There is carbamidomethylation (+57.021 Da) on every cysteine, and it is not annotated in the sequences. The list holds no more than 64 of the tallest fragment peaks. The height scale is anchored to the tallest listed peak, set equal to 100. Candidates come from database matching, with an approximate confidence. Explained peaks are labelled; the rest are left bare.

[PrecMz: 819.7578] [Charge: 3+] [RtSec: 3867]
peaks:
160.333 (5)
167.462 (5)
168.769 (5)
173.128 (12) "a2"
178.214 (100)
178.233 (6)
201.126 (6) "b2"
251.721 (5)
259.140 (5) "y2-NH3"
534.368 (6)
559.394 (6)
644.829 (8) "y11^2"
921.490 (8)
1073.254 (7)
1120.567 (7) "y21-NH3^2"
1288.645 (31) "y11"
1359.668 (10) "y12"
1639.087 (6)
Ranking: {"TVQSNSPISALAPTGK(gg)EEGLSTR": "60%", "something unlisted": "40%"}

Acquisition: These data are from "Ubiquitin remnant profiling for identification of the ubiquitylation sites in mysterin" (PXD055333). Taxonomy: Homo sapiens. The protein sample was treated with trypsin for digestion. Fragmentation: HCD; instrument: Orbitrap Fusion Lumos.